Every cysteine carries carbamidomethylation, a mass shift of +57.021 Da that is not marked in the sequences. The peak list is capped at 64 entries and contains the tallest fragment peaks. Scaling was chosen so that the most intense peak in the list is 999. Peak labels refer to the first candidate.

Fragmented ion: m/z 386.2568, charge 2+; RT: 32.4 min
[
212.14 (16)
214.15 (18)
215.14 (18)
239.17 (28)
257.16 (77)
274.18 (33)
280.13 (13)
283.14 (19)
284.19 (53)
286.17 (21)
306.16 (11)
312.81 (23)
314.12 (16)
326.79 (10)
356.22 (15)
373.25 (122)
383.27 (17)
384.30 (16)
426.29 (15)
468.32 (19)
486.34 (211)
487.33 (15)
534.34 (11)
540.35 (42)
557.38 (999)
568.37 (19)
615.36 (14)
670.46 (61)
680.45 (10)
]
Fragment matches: 557.38 (y5), 486.34 (y4), 373.25 (y3), 257.16 (y2-NH3), 670.46 (y6), 540.35 (y5-NH3), 274.18 (y2), 215.14 (b2), 356.22 (y3-NH3)
Interpretation: TLALVVR
P(correct): 99%
Alternative assignments: none in contention
Precursor error: -3.1 ppm | Bonds covered: 5 of 6 | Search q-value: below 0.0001 | Protein: N-acyl-D-glucosamine 2-epimerase (CCNA_03732, A0A0H3CCZ1) | Location: 143-149 | Measured neutral mass: 770.499 Da

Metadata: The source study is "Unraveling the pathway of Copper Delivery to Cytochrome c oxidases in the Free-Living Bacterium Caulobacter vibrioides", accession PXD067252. Sample source (organism): Caulobacter vibrioides NA1000. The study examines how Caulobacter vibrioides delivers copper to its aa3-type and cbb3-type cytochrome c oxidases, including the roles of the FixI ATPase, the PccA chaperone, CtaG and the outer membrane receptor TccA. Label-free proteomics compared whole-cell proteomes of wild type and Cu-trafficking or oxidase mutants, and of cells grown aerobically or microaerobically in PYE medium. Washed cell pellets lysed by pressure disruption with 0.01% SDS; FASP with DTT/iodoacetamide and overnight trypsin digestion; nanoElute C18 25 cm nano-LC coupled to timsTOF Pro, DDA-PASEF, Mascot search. Recorded for this sample: strain: NA1000; material: whole cells. For digestion, trypsin was used. Spectrometer: timsTOF Pro.